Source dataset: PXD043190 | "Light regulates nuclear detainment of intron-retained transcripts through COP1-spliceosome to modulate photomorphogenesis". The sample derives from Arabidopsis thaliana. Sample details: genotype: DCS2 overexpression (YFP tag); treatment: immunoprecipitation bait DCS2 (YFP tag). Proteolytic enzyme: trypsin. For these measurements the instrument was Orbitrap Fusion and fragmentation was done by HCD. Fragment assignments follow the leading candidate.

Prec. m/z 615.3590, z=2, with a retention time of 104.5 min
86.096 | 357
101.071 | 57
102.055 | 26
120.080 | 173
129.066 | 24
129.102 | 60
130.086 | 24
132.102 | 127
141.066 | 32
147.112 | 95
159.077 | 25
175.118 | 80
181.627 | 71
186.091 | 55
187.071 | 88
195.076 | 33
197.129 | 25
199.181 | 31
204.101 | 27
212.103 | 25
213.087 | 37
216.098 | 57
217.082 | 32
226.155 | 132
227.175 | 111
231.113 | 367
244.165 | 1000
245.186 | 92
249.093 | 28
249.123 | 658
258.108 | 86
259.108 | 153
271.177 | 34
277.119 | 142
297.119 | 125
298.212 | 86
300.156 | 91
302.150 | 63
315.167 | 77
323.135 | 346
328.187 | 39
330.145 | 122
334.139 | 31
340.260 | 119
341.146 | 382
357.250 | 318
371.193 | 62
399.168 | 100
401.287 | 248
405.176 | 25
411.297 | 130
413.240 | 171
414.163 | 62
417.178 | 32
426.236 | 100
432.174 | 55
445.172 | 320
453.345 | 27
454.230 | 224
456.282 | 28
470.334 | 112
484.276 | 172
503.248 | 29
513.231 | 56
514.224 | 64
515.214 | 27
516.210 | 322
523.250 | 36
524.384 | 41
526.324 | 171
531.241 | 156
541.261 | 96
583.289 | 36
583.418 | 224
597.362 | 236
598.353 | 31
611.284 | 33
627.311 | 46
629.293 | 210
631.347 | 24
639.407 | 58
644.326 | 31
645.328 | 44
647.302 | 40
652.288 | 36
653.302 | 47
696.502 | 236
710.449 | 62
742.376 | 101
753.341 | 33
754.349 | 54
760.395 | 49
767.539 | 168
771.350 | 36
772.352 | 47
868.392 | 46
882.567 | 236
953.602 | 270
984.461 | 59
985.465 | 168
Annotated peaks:
ion	m/z
y2	244.165
a2	249.123
imm L/I	86.096
b5-18	516.210
b4-18	445.172
y3	357.250
y9	953.602
y8	882.567
y6	696.502
y5	583.418
b6-18	629.293
imm F	120.080
internal-DALL	413.240
y7	767.539
b2-18	259.108
b2	277.119
y2-18	226.155
internal-ALLI	411.297
b3-18	330.145
internal-LLI	340.260
y4	470.334
internal-LL	227.175
b7-18	742.376
y1	147.112
internal-DAL	300.156
internal-AD	187.071
internal-ALL	298.212
internal-ADA	258.108
internal-ADAL	371.193
y1-18	129.102
b7	760.395
b6	647.302
internal-FAD	334.139
internal-LL-28	199.181
internal-LLII	453.345
a1	102.055
internal-FADA	405.176
internal-AD-28	159.077
y1-17	130.086
Match: EFADALLIIPK, probability 99%
Modified residues: none
Molecular formula: C59H96N12O16
Theoretical neutral mass: 1228.7067 Da
Bonds covered: 9 of 10
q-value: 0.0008
Observed mass: 1228.703 Da
Termini: one end was not made by the enzyme